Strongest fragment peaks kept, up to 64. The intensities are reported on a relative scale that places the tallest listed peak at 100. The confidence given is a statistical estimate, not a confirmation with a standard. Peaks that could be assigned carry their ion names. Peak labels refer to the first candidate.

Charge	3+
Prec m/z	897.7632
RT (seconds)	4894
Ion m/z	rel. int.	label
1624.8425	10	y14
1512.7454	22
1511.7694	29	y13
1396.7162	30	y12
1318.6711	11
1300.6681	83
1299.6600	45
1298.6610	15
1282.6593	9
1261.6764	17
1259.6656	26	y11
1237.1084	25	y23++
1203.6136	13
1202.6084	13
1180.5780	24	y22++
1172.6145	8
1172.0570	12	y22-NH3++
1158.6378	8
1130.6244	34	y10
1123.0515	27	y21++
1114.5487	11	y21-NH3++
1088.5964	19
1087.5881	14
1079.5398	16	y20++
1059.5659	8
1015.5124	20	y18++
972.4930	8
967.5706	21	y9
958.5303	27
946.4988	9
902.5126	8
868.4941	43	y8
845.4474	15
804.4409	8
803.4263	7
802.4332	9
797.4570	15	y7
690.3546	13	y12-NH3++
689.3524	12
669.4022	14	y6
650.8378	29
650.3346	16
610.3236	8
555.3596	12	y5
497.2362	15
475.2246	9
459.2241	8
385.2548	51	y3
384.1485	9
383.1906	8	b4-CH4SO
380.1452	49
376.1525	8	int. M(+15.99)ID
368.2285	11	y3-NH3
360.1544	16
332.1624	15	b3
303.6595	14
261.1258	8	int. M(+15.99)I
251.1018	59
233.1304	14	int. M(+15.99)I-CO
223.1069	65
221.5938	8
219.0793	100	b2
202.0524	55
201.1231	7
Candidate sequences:
1) AM(+15.99)IDSGASGNFIDHEYVAQNGIPLR, 99%
Modifications: oxidation on M2 | Elemental formula: C116H179N33O39S | Error: -3.0 ppm | Matched intensity: 44% | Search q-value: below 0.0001 | Protein: Retrotransposon-derived protein PEG10 (PEG10, Q86TG7) | Position in protein: 367-391 | Order taken from the database: A1-M2, G6-A7, S8-F11, G21-I22, P23-R25

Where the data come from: Species in the dataset: Caenorhabditis elegans and Homo sapiens. Protease used: trypsin. Mass spectrometer Q Exactive HF, fragmentation HCD.